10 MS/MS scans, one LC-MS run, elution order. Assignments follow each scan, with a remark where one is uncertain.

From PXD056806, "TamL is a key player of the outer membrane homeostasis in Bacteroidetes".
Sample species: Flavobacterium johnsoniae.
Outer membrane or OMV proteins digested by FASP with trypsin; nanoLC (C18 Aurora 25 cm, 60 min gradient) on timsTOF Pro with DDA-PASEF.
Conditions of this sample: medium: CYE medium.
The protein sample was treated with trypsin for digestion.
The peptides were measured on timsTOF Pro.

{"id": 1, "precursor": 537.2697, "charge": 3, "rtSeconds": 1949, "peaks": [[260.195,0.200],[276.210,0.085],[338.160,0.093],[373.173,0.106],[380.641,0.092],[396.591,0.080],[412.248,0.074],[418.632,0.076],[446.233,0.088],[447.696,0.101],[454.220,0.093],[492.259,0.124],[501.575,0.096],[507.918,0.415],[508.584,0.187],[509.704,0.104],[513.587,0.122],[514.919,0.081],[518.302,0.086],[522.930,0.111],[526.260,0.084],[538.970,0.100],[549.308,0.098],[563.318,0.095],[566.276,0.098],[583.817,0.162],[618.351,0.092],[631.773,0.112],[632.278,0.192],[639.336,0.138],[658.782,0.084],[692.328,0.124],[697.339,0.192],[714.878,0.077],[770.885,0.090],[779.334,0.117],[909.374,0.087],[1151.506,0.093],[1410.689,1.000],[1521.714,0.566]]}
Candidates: {"AQDEKFC(cam)IDKDLK": 0.90}
Theoretical neutral mass: 1608.7818 Da | Neutral mass: 1608.787 Da
Peaks accounted for: 260.195 = y2, 373.173 = DEK internal, 446.233 = y7²⁺, 513.587 = y12³⁺, 583.817 = y9²⁺, 618.351 = y5, 639.336 = y10-H2O²⁺, 697.339 = y11-NH3²⁺, 1410.689 = y11, 1521.714 = y12-NH3

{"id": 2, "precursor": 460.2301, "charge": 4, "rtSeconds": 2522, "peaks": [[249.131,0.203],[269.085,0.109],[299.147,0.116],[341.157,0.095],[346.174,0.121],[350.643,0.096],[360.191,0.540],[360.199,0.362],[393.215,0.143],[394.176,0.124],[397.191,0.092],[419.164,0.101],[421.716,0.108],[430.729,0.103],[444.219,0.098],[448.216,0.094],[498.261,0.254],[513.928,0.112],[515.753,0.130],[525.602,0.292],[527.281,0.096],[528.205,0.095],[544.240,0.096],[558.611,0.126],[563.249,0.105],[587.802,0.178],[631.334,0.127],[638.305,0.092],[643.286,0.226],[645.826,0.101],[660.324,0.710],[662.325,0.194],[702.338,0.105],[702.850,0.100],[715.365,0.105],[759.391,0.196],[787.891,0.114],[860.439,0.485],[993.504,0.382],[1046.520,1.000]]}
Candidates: {"TYGLNDKWTVYHNAR": 0.99}
Theoretical neutral mass: 1836.8907 Da | Neutral mass: 1836.891 Da
Peaks accounted for: 249.131 = y4²⁺, 360.199 = y3, 421.716 = y7-H2O²⁺, 430.729 = y7²⁺, 587.802 = y9²⁺, 643.286 = y5-NH3, 660.324 = y5, 662.325 = b11-H2O²⁺, 702.338 = y11²⁺, 759.391 = y6, 860.439 = y7, 1046.520 = y8

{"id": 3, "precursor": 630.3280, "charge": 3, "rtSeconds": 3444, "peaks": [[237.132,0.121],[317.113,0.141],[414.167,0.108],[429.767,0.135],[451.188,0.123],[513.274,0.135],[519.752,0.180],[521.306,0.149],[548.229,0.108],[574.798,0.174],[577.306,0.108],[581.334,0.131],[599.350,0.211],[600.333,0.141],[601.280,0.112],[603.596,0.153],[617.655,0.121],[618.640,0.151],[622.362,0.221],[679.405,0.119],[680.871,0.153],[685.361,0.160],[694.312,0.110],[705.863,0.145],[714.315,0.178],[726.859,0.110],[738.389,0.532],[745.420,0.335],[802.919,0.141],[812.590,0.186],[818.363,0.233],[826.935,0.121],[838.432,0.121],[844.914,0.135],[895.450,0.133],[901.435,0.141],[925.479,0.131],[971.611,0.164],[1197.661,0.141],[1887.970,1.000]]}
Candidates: {"VNAEDYPEILDQNIKK": 0.90}
Theoretical neutral mass: 1887.9578 Da | Neutral mass: 1887.962 Da
Peaks accounted for: 599.350 = y10²⁺, 680.871 = y11²⁺, 738.389 = y12²⁺, 745.420 = y6, 802.919 = y13²⁺, 838.432 = y14²⁺, 895.450 = y15²⁺, 1197.661 = y10

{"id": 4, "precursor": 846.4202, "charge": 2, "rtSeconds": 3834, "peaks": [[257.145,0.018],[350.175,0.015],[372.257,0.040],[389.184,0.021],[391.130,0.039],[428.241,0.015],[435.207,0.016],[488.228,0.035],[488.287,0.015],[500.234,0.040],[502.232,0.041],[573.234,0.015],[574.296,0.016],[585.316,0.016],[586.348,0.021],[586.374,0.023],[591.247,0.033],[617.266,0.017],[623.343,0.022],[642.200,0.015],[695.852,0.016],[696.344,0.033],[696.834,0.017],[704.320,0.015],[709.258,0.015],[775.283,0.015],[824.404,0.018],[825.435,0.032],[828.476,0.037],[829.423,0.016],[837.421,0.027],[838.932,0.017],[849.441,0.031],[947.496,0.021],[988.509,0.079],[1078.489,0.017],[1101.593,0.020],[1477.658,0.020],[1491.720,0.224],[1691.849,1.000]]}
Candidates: {"SITC(cam)EIC(cam)ELVDKPK": 0.99}
Theoretical neutral mass: 1690.8270 Da | Neutral mass: 1690.826 Da
Peaks accounted for: 372.257 = y3, 391.130 = TC(cam)E internal, 502.232 = C(cam)ELV internal, 573.234 = b5-H2O, 586.348 = y5, 591.247 = b5, 695.852 = y11²⁺, 704.320 = b6, 828.476 = y7, 837.421 = parent-H2O²⁺, 988.509 = y8, 1101.593 = y9, 1491.720 = y12

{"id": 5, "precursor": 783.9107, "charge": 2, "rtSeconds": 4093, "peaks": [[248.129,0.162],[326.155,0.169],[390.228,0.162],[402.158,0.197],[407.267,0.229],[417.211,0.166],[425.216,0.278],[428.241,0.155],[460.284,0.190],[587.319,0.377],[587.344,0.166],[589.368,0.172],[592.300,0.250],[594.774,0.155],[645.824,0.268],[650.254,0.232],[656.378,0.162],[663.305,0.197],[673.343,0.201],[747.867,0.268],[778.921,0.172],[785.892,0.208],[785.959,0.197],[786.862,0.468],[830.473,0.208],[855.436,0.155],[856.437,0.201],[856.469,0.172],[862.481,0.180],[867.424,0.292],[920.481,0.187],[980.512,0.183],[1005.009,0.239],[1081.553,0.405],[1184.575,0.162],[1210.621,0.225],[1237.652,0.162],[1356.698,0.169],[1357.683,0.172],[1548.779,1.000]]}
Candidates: {"PLFQTIQFNETTK": 0.90}
Theoretical neutral mass: 1565.8090 Da | Neutral mass: 1565.807 Da
Peaks accounted for: 425.216 = y7-H2O²⁺, 587.319 = b5, 592.300 = y5, 867.424 = y7, 980.512 = y8, 1081.553 = y9, 1356.698 = y11

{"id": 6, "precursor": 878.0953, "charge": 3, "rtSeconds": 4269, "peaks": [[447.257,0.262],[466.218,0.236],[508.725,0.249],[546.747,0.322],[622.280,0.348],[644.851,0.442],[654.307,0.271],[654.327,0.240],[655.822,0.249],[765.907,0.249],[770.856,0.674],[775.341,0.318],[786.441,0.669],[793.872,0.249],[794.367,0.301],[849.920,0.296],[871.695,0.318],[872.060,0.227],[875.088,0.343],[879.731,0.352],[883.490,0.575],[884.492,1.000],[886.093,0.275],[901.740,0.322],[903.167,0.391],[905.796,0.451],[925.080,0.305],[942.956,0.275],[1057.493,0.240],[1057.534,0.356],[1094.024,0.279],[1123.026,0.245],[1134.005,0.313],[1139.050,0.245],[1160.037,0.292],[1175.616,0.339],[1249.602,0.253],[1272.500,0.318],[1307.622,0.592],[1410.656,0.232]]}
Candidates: {"EYKDSFTGSSIELEYPPIENSVK": 0.90}
Theoretical neutral mass: 2631.2592 Da | Neutral mass: 2631.264 Da
Peaks accounted for: 447.257 = y4, 644.851 = y11²⁺, 765.907 = y13²⁺, 786.441 = y7, 793.872 = b14²⁺, 794.367 = b14²⁺+i, 883.490 = y8, 1175.616 = y10

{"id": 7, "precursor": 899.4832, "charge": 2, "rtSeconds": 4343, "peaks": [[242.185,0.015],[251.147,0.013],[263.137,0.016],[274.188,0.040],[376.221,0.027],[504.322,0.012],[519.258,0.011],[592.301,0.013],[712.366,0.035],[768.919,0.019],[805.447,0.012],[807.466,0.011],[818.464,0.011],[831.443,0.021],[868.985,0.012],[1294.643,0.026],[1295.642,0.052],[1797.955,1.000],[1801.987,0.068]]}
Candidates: {"YVLKPNDYLVGFDVR": 0.90}
Theoretical neutral mass: 1796.9461 Da | Neutral mass: 1796.952 Da
Peaks accounted for: 263.137 = b2, 274.188 = y2, 376.221 = b3, 504.322 = b4, 519.258 = y4-NH3, 805.447 = y7, 1294.643 = y11, 1797.955 = parent

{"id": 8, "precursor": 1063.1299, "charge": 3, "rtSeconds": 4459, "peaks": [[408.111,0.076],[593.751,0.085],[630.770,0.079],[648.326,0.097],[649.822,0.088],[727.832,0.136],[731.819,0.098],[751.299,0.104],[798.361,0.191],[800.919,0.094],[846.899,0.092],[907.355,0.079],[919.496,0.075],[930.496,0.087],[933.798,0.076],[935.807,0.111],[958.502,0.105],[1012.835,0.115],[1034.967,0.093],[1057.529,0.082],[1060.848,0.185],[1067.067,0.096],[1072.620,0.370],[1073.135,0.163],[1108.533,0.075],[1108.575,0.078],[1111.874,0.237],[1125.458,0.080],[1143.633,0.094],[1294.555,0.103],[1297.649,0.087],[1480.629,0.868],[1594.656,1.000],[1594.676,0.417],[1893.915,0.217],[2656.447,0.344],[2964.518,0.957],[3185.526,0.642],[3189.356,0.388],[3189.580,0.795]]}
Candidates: {"SQFAMTGDHTAFWIPGDYDTQEYDYTK": 0.60, "anything else": 0.40}
Neutral mass: 3186.368 Da
Peaks accounted for: 731.819 = b13-H2O²⁺, 1294.555 = b12, 1480.629 = b13, 1594.656 = y13

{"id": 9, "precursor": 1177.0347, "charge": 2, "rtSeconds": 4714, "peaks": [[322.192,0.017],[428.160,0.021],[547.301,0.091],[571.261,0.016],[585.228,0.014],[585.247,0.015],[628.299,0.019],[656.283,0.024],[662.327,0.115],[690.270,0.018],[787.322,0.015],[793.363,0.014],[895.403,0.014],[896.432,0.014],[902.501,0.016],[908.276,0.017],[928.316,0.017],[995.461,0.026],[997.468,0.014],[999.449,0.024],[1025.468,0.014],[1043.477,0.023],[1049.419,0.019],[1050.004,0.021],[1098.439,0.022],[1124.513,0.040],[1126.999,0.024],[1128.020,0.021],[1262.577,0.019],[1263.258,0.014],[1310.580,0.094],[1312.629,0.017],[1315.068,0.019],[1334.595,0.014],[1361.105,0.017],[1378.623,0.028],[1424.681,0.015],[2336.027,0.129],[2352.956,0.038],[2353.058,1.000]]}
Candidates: {"GLGEMNAEQLWETTMDPQFR": 0.90}
Theoretical neutral mass: 2352.0515 Da | Neutral mass: 2352.055 Da
Peaks accounted for: 322.192 = y2, 547.301 = y4, 585.228 = b6-NH3, 656.283 = b7-NH3, 662.327 = y5, 793.363 = y6, 995.461 = y8, 1025.468 = b10-H2O, 1043.477 = b10, 1124.513 = y9, 1310.580 = y10, 2353.058 = parent

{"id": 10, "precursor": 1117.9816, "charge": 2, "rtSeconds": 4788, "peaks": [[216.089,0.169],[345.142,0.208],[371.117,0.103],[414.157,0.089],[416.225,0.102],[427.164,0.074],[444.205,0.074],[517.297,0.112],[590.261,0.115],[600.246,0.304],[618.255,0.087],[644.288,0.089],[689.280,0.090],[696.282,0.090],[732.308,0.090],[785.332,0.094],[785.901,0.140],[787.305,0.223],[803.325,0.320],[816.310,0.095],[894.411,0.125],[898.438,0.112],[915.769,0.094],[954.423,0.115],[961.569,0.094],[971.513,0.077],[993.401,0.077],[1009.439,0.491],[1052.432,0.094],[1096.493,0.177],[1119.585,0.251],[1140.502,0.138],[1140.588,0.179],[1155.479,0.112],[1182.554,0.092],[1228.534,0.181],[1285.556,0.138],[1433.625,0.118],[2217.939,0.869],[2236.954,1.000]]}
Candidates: {"SQESWNAFFEDFDDADLAK": 0.90}
Theoretical neutral mass: 2233.9440 Da | Neutral mass: 2233.949 Da
Peaks accounted for: 345.142 = b3, 414.157 = b4-H2O, 517.297 = y5, 600.246 = b5-H2O, 618.255 = b5, 732.308 = b6, 785.332 = b7-H2O, 803.325 = b7, 894.411 = y8, 1009.439 = y9, 1285.556 = y11